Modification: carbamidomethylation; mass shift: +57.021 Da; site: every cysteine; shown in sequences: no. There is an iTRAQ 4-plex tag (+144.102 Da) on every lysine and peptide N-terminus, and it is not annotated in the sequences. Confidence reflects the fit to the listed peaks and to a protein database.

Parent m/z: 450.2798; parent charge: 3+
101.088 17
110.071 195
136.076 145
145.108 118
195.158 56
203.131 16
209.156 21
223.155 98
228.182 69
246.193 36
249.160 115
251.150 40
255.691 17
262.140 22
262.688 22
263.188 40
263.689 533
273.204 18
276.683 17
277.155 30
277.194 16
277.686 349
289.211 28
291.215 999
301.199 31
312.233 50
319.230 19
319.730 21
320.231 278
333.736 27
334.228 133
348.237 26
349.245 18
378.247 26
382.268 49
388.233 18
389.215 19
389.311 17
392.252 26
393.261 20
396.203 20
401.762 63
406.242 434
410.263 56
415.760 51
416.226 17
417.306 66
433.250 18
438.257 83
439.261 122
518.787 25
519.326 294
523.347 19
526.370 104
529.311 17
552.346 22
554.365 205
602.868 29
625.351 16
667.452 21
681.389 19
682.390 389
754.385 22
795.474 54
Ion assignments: Imm-H (110.07), Imm-Y (136.08), intact tag (145.11), b(1)++ (209.16), internal HI-CO (223.16), internal IY-CO (249.16), internal HI (251.15), y(1)-H2O+ (273.20), internal IY (277.16), b(2)++ (277.69), y(1)+ (291.22), b(3)++ (334.23), y(2)-H2O+ (388.23), y(2)-NH3+ (389.22), a(1)+ (389.31), y(2)+ (406.24), b(4)++ (415.76), b(1)+ (417.31), y(3)+ (519.33), a(2)+ (526.37), b(2)+ (554.37), b(3)+ (667.45), y(4)+ (682.39), y(5)+ (795.47)
Best candidate: KHIYIDK, probability 0.99
PTMs: only the fixed ones; Formula: C55[13C]9H105N14[15N]3O14; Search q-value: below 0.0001; Protein: Succinate--CoA ligase [ADP/GDP-forming] subunit alpha, mitochondrial (Suclg1, Q9WUM5); Location: 48-54; Precursor neutral mass: 1347.818 Da

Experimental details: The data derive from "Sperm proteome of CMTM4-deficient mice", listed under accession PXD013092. The sample analysed here came from Mus musculus. Recorded for this sample: material: sperm; itraq mix: Cmtm4 knockout and wild type. Digested with trypsin. The instrument used was Q Exactive.